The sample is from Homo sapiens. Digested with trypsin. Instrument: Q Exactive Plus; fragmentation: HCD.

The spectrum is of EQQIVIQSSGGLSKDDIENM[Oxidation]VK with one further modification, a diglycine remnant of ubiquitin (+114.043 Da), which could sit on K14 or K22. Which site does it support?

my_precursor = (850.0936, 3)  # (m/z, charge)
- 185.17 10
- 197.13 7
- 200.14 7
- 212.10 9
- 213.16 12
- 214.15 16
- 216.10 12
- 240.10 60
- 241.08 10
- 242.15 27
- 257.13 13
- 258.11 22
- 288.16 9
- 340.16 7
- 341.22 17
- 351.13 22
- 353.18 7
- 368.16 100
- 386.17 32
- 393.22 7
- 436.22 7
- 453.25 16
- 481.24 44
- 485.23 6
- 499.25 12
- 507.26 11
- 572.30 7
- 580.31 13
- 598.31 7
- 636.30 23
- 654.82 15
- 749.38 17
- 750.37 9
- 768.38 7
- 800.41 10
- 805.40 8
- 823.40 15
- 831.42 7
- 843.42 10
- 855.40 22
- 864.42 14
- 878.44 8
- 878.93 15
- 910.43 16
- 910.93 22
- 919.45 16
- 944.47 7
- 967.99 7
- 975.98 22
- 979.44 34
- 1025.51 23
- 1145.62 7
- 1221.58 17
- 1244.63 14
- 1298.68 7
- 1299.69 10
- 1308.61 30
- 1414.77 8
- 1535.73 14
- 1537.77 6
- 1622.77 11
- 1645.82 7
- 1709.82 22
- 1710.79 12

Fits K14, not K22: y5 at 636.30, y6 at 749.38 and y8 at 979.44. The position is K14, as in EQQIVIQSSGGLSK[GG]DDIENM[Oxidation]VK.

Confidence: very strong
Peak assignments:
- 185.17: int(IV-CO)
- 213.16: int(IV)
- 214.15: int(QI-CO)
- 216.10: int(QS)
- 240.10: b2-H2O
- 241.08: b2-NH3
- 242.15: int(QI)
- 257.13: int(QQ)
- 258.11: b2
- 341.22: int(QIV)
- 368.16: b3-H2O
- 386.17: b3
- 393.22: y3
- 481.24: b4-H2O
- 499.25: b4
- 507.26: y4
- 580.31: b5-H2O
- 598.31: b5
- 636.30: y5
- 654.82: y10++
- 749.38: y6
- 768.38: y13++
- 800.41: y7-CH4SO
- 823.40: y15-CH4SO++
- 855.40: y15++
- 864.42: y7
- 910.43: y16-H2O++
- 910.93: y16-NH3++
- 919.45: y16++
- 975.98: y17++
- 979.44: y8
- 1025.51: y18++
- 1221.58: y9
- 1308.61: y10
- 1535.73: y13
- 1622.77: y14
- 1709.82: y15